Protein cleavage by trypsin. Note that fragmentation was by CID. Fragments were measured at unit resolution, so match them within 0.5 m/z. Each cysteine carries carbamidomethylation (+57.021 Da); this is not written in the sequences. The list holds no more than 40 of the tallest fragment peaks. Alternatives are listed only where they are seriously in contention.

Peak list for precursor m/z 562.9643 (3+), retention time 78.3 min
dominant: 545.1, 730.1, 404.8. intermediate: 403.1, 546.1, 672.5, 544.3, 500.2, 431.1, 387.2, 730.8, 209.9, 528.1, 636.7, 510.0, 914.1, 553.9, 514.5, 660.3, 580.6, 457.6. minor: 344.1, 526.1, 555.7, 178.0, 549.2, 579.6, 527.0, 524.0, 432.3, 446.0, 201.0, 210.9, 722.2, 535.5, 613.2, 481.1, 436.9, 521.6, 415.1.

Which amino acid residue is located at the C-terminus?
The residue is lysine (K).

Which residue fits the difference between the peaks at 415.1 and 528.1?
The peaks are 113.0 apart, matching leucine or isoleucine (L/I) with residue mass 113.1.

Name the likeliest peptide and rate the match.
1. DLDALEKELDVLDAK (0.99)

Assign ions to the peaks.
a2 or y2-NH3	201.0
b3	344.1
y7^2 or y10^3	387.2
b4	415.1
y4	446.0
b8^2	457.6
b9^2	514.5
b5	528.1
y5	545.1
y5 13C	546.1
y10^2	580.6
y11^2	636.7
y6	660.3
y12^2	672.5
y13^2	730.1

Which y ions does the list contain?
y4, y5, y6, y10, y11, y12 and y13.

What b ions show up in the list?
b3, b4, b5, b8 and b9.